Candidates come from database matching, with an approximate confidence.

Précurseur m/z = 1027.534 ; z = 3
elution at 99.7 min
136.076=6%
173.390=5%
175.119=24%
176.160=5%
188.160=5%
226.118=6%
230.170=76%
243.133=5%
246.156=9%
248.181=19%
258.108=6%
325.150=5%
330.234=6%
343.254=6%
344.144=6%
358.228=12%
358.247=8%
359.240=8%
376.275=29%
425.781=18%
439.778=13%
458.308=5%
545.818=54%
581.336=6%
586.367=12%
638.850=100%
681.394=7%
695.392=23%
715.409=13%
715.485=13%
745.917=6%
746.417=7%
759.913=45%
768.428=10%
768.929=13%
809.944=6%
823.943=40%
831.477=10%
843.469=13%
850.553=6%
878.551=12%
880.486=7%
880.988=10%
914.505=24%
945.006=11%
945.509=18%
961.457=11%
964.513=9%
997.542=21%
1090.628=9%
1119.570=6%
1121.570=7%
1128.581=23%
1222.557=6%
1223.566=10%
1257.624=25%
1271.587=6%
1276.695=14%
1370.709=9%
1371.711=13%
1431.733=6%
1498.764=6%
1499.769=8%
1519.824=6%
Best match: (tmt)-QK(tmt)YPDADLEQLEM(ox)MAQEQVLAR
Confidence: 0.55
Alternatives: (tmt)-QK(tmt)YPDADLEQLEMM(ox)AQEQVLAR, probability 0.40
Positional isomers that this scan does not fully resolve.
From protein: Sodium/calcium exchanger Calx (Calx, Q9VDG5) | Organism: Drosophila melanogaster
Fragment assignments (first sequence): {"136.076": "Imm-Y", "175.119": "y1", "230.170": "intact tag", "243.133": "int LE", "246.156": "y2", "258.108": "int EQ", "330.234": "a1", "358.228": "b1", "358.247": "b2^2", "359.240": "y3", "439.778": "b3^2", "458.308": "y4", "545.818": "b5^2", "581.336": "b6^2", "586.367": "y5", "638.850": "b7^2", "695.392": "b8^2", "715.409": "y6", "715.485": "b2", "759.913": "b9^2", "823.943": "b10^2", "843.469": "y7", "850.553": "a3", "878.551": "b3", "880.486": "b11^2", "880.988": "b11^2 isotope", "914.505": "y8", "945.006": "b12^2", "945.509": "b12^2 isotope", "1090.628": "b5", "1119.570": "b15^2", "1128.581": "y10-CH4SO", "1257.624": "y11-CH4SO", "1276.695": "b7", "1370.709": "y12-CH4SO", "1371.711": "y12-CH4SO isotope", "1498.764": "y13-CH4SO", "1499.769": "y13-CH4SO isotope"}

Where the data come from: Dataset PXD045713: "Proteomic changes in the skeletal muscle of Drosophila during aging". The sample was taken from Drosophila melanogaster. Sample conditions: run type: fraction series; strain: w1118; material: thorax (skeletal muscle), male; mixed conditions: age 1 week and 8 weeks; fraction: 12. Protease: trypsin. Setup: Orbitrap Fusion, HCD.